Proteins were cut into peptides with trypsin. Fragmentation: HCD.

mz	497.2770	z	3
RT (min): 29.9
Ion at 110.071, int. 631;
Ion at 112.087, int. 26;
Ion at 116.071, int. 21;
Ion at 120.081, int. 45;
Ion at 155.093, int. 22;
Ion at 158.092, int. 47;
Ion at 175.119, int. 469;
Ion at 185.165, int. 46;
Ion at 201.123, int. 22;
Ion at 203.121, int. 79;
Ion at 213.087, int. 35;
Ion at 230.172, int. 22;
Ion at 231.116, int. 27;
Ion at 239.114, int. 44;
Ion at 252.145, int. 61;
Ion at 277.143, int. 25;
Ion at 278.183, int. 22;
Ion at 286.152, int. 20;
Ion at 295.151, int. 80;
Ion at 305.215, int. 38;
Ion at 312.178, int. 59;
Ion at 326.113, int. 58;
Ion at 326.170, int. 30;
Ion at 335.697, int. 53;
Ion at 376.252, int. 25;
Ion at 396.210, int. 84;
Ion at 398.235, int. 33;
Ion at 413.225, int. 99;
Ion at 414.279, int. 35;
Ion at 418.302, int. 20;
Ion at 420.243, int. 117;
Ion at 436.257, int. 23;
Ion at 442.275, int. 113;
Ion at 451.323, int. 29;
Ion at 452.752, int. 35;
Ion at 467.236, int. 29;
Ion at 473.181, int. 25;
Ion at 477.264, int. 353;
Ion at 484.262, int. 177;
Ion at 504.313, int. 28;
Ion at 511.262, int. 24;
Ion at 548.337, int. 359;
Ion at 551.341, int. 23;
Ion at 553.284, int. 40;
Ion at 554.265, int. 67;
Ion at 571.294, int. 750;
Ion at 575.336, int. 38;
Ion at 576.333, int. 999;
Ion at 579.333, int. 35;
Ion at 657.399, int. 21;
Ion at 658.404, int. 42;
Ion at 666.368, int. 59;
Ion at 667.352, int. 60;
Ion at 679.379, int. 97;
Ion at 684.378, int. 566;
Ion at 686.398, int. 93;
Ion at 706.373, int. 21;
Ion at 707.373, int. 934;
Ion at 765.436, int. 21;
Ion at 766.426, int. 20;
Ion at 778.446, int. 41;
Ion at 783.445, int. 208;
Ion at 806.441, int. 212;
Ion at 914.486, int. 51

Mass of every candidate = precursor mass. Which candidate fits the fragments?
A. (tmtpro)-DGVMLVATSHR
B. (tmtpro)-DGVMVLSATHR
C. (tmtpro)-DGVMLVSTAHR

Answer: B
Counting the matched b and y ions gives 10 for A, 14 for B and 11 for C.

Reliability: very strong, 99%
Labelled peaks:
- b3, 576.333
- b4, 707.373
- y5, 571.294
- imm H, 110.071
- y6, 684.378
- y1, 175.119
- a3, 548.337
- b2, 477.264
- b5, 806.441
- y7, 783.445
- y4, 484.262
- b1, 420.243
- y3, 413.225
- a4, 679.379
- y2-NH3, 295.151
- int VM-CO, 203.121
- y5-NH3, 554.265
- y6-NH3, 667.352
- y2, 312.178
- y6-H2O, 666.368
- y8, 914.486
- y1-NH3, 158.092
- int TH, 239.114
- a5, 778.446
- y5-H2O, 553.284
- intact tag, 305.215
- y4-NH3, 467.236
- int VM, 231.116
- imm R-NH3, 112.087
- y5-H2O++, 277.143
- int LS, 201.123
- y7-H2O, 765.436
- y5++, 286.152
- y7-NH3, 766.426